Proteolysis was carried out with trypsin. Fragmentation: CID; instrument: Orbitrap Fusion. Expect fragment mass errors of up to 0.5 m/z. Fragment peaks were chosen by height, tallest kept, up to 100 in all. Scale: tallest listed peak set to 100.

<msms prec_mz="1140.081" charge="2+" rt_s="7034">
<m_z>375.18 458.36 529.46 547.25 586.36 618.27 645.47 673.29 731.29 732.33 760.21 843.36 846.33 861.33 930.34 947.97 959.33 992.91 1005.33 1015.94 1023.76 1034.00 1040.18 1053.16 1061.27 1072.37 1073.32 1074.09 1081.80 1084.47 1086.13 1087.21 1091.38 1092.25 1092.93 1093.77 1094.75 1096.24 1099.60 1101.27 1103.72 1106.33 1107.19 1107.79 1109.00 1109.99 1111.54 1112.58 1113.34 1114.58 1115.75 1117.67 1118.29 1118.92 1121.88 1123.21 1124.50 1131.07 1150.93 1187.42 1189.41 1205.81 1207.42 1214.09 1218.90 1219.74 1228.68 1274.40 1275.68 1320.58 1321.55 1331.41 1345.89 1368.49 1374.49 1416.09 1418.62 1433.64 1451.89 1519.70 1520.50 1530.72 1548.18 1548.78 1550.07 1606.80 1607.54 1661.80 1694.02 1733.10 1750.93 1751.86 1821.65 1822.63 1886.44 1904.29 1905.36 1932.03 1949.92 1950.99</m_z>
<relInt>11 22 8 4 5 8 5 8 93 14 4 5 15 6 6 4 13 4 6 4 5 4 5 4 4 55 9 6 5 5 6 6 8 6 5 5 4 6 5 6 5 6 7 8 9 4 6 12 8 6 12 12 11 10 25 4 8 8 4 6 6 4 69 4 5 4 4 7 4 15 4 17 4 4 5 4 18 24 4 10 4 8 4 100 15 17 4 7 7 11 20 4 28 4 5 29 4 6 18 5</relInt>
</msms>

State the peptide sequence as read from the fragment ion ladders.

The precursor m/z of 1140.081 at charge 2+ translates to a neutral mass of 2278.147 Da.

We read the y series from the C-terminus, starting from water plus a proton (19.018):
y 375.18: +356.16 = an unread stretch
y 547.25: +172.07 = a gap that may be A + T, or D + G (this step gives no order)
y 618.27: +71.02 = A
y 731.29: +113.02 = L/I
y 846.33: +115.04 = D
y 959.33: +113.00 = L/I
y 1072.37: +113.04 = L/I
y 1187.42: +115.05 = D
y 1331.41: +143.99 = a gap that may be G + S (this step gives no order)
y 1418.62: +87.21 = S
y 1519.70: +101.08 = T
y 1606.80: +87.10 = S
y 1750.93: +144.13 = a gap that may be G + S (this step gives no order)
y 1821.65: +70.72 = A
Whole peptide (MH+) minus the last y ion: 457.50 = a gap that may be D + L/I, or E + V, or M + P, or N + N, after taking off the terminal +229.16 (this step gives no order)

b ladder (N-terminus first), start = proton (1.007):
b2 458.36: +457.35 = a gap that may be D + L/I, or E + V, or M + P, or N + N, after taking off the terminal +229.16 (this step gives no order)
b 586.36: +128.00 = a gap that may be Q, or A + G (this step gives no order)
b 673.29: +86.93 = S
b 861.33: +188.04 = a gap that may be G + M, or S + T (this step gives no order)
b 1005.33: +144.00 = a gap that may be G + S (this step gives no order)
b 1207.42: +202.09 = a gap that may be A + M, or D + S, or T + T (this step gives no order)
b 1320.58: +113.16 = L/I
b 1433.64: +113.06 = L/I
b 1548.78: +115.14 = D
b 1661.80: +113.02 = L/I

From b 586.36, y 1750.93 and the neutral mass: 57.13 = G
From b 1005.33, y 1331.41 and the neutral mass: 56.58 = G
From b 1005.33, y 1187.42 and the neutral mass: 87.41 = S

The steps fix (457.35 Da)AGSSTSGSDLLDLA(172.07 Da)(356.16 Da), where a mass stands for residues that they leave open. Leu and Ile weigh the same, so both are written L.

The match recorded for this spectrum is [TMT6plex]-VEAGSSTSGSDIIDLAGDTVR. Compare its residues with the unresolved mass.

457.35 Da is [TMT6plex]-VE, whose residues add up to 457.274.
172.07 Da is GD, whose residues add up to 172.048.
356.16 Da is TVR, whose residues add up to 356.217.
Total: 2278.149 Da calculated, 2278.147 Da from the precursor.

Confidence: secure, 99%
Annotated peaks: y3 = 375.18, b2 = 458.36, y5 = 547.25, b4 = 586.36, y6 = 618.27, b5 = 673.29, y7 = 731.29, b7-H2O = 843.36, y8 = 846.33, b7 = 861.33, b8-H2O = 930.34, y9 = 959.33, b9 = 1005.33, y10 = 1072.37, y10 isotope = 1073.32, p-H2O++ = 1131.07, y11 = 1187.42, b11-H2O = 1189.41, b11 = 1207.42, b12 = 1320.58, b12 isotope = 1321.55, y13 = 1331.41, y14 = 1418.62, b13 = 1433.64, y15 = 1519.70, b14-H2O = 1530.72, b14 = 1548.78, y16 = 1606.80, b15 = 1661.80, y18 = 1750.93, y18 isotope = 1751.86, y19 = 1821.65, y19 isotope = 1822.63